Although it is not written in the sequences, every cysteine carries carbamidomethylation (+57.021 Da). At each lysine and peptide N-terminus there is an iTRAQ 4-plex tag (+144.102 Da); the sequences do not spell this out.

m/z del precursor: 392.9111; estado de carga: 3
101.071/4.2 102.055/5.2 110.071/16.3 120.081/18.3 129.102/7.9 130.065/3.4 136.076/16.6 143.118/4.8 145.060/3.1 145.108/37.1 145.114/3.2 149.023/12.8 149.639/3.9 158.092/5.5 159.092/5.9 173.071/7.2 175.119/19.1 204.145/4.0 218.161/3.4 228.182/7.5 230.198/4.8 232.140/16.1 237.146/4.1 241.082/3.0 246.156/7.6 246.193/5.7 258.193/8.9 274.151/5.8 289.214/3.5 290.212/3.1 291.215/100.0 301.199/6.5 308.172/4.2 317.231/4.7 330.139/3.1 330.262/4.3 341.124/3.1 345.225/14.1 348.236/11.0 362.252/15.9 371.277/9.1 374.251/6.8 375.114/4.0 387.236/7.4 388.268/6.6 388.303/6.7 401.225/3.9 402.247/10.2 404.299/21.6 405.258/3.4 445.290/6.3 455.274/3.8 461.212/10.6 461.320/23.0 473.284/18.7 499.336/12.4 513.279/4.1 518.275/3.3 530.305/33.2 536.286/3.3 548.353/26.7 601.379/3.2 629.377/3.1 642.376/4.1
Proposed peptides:
- SLQGVSGLK (prob. 99%)
Modified residues: only the fixed ones | Formula: C46[13C]6H93N13[15N]2O15 | Theoretical neutral mass: 1175.7118 Da | Mass error: -0.2 ppm | Intensity explained: 51% | Bonds covered: 8 of 8 | Order not shown by the fragments: none
Fragment ions: {"101.071": "immonium Q", "145.060": "SG internal", "145.108": "whole tag", "204.145": "a1", "232.140": "b1", "291.215": "y1", "317.231": "a2", "345.225": "b2", "387.236": "precursor-NH3(3+)", "404.299": "y2", "445.290": "a3", "455.274": "b3-H2O", "461.320": "y3", "473.284": "b3", "513.279": "b4-NH3", "530.305": "b4", "548.353": "y4", "601.379": "a5", "629.377": "b5"}

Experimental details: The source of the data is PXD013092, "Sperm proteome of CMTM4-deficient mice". organism=Mus musculus. Recorded for this sample: material: sperm; itraq mix: Cmtm4 knockout and wild type. Digestion protease: trypsin. The mass spectrometer was Q Exactive.